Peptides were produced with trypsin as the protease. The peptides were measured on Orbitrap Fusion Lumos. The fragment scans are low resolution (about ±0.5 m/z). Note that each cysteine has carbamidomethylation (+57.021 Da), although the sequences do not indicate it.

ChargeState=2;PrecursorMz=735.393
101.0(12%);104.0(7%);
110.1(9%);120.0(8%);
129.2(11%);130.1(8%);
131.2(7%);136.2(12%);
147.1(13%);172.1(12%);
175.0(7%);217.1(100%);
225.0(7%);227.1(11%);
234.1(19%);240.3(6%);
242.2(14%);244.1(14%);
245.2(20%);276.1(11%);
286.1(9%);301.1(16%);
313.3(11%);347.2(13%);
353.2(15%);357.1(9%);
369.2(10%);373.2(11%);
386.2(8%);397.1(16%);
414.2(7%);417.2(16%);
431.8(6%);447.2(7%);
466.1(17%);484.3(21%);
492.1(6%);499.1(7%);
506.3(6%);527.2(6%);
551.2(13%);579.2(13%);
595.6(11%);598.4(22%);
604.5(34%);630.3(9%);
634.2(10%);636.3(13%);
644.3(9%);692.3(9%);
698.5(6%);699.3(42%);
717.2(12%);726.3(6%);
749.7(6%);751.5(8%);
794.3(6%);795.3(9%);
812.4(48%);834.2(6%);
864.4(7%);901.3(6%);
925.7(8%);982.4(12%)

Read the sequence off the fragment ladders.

With a charge of 2+, the precursor at m/z 735.393 amounts to 1468.771 Da as a neutral molecule.

y ions in order from the C-terminus, measured from water plus a proton (19.018):
y1 147.1: +128.1 = K/Q
y2 234.1: +87.0 = S
y3 347.2: +113.1 = L/I
y4 484.3: +137.1 = H
y5 598.4: +114.1 = N
y6 699.3: +100.9 = T
y7 812.4: +113.1 = L/I
y9 982.4: +170.0 = possibly A + V, or G + L/I (order not shown)
Final y -> MH+: 487.4 = a gap, left open

b-ion ladder, read starting at the N-terminus, from a single proton (1.007):
b2 245.2: +244.2 = possibly D + E, or F + P, or L/I + M, or M(+15.99) + P (order not shown)
b3 373.2: +128.0 = K/Q

Between the cleavages of b 373.2 and y 982.4, by the precursor mass: 115.2 = D

Combined: [244.2](K/Q)D[170.0]LTNHLS(K/Q). These steps give only the mass of each gap. Read L as L or I.

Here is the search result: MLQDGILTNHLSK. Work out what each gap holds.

ML weighs 244.125, for the gap of 244.2.
GI weighs 170.106, for the gap of 170.0.
Its calculated mass is 1468.771 Da, and the precursor gives 1468.771.

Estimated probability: 99%
Annotation:
217.1,a2
812.4,y7
699.3,y6
604.5,y11-H2O^2+
598.4,y5
484.3,y4
245.2,b2
234.1,y2
147.1,y1
347.2,y3
982.4,y9
227.1,b2-H2O
373.2,b3
110.1,immonium H
630.3,a6
527.2,b5-H2O
794.3,y7-H2O
726.3,prec-H2O^2+